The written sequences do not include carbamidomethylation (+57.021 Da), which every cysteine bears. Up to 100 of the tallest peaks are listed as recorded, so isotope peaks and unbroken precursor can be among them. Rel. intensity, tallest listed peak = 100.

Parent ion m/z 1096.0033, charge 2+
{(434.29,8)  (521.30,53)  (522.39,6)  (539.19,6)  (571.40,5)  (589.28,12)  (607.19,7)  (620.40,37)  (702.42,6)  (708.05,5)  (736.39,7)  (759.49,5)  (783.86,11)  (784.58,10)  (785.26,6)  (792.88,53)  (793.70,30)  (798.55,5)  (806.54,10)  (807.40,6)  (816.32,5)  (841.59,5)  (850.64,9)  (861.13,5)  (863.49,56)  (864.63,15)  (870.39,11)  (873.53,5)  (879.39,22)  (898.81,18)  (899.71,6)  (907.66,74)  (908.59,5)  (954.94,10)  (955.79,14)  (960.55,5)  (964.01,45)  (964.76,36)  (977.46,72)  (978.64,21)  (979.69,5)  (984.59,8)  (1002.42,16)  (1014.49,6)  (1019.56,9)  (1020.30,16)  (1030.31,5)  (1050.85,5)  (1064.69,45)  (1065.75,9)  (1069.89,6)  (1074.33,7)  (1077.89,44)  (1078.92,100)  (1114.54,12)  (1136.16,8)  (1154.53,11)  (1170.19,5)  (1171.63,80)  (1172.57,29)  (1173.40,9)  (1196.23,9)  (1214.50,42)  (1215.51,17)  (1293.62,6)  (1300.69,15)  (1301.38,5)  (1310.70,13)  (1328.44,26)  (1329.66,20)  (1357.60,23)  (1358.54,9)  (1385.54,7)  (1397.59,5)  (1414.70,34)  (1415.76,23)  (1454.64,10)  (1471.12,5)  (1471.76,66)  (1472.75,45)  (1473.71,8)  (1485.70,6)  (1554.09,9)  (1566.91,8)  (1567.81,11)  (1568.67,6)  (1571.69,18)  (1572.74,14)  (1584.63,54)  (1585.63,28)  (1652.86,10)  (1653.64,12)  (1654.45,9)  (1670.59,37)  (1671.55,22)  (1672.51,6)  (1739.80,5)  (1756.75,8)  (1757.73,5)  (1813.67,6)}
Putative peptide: YTIGGDLGGGEGHNGWVSCVR
Match confidence: 0.99
Calculated monoisotopic mass: 2189.9913 Da; Mass error: +0.4 ppm; Source protein: Small ribosomal subunit protein RACK1z (RACK1A, P49027); Position in protein: 152-172; Neutral mass: 2189.992 Da
Explained peaks: 1171.63: y10 | 907.66: y18++ | 977.46: y8 | 1471.76: y14 | 863.49: y7 | 1584.63: y15 | 521.30: y4 | 792.88: y15++ | 964.01: y19++ | 1472.75: y14 M+1 | 1214.50: b13 | 1670.59: b17 | 620.40: y5 | 1414.70: y13 | 1172.57: y10 M+1 | 1585.63: y15 M+1 | 1328.44: b14 | 1357.60: y12 | 1415.76: y13 M+1 | 1671.55: b17 M+1 | 879.39: y17++ or b18++ | 978.64: y8 M+1 | 1571.69: b16 | 1215.51: b13 M+1 | 1020.30: b11 | 1002.42: b11-H2O | 1300.69: y11 | 864.63: y7 M+1 | 1572.74: b16 M+1 | 1310.70: b14-H2O | 1114.54: y9 | 589.28: b6-H2O | 1653.64: b17-NH3 | 1567.81: y15-NH3 | 1154.53: y10-NH3 | 806.54: y6 or a9 | 1652.86: b17-H2O | 1454.64: y14-NH3 | 850.64: y16++ | 1654.45: b17-NH3 M+1 | 1358.54: y12 M+1 | 1756.75: y17 | 434.29: y3 | 736.39: y14++ | 1385.54: b15 | 607.19: b6 | 1014.49: y20++ | 522.39: y4 M+1 | 1813.67: y18 | 1568.67: y15-NH3 M+1 | 702.42: b7-H2O | 708.05: y13++ | 816.32: b9-H2O | 873.53: b10-H2O | 1397.59: y13-NH3 | 759.49: b8-H2O | 960.55: y8-NH3

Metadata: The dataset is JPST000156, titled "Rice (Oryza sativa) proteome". The sample was obtained from Oryza sativa. For digestion, trypsin was used. Analysis was carried out on LTQ Orbitrap. Low-resolution MS/MS; allow 0.5 m/z on fragment masses.